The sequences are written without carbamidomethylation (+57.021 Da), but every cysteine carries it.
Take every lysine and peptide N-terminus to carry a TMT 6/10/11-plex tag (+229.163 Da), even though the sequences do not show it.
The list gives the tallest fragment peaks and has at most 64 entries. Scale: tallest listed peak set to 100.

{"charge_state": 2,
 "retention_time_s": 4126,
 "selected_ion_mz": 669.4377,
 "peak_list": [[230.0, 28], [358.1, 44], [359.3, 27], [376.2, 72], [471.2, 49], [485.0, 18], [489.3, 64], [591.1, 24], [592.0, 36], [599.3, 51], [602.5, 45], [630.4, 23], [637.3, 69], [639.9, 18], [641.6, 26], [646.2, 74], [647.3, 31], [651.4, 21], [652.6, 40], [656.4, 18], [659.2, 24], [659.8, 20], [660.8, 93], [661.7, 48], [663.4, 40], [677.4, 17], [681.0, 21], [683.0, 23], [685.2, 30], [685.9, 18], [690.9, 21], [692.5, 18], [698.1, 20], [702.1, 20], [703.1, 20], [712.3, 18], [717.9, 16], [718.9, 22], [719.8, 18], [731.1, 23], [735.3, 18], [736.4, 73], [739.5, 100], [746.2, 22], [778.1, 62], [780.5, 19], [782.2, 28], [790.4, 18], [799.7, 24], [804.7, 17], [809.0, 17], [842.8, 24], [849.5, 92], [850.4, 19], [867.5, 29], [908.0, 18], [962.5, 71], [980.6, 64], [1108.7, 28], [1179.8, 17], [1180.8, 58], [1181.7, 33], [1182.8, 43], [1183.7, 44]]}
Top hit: QLQHLLK (0.99)
Chemical formula: C56[13C]8H110N14[15N]2O14
Intensity explained: 34%
Bond coverage: 6 of 6
Protein match: Inositol 1,4,5-trisphosphate-gated calcium channel ITPR3 (ITPR3, Q14573)
Organism: Homo sapiens
Measured neutral mass: 1336.861 Da
Peak assignments: y4 at 739.5, b5 at 849.5, b4 at 736.4, y1 at 376.2, b6 at 962.5, y2 at 489.3, y6 at 980.6, b3 at 599.3, b2 at 471.2, y3 at 602.5, b1 at 358.1, y5 at 867.5, b5 isotope at 850.4

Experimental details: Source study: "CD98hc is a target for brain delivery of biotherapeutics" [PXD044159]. Sample organism: Homo sapiens. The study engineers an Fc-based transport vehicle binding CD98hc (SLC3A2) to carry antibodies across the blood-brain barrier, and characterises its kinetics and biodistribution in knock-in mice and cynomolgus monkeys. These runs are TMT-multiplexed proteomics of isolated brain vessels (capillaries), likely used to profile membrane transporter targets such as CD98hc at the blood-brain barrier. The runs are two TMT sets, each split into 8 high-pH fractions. The protease here was trypsin. The instrument in this experiment was Orbitrap Fusion; ions were fragmented by CID. Fragment m/z values are accurate only to about 0.5.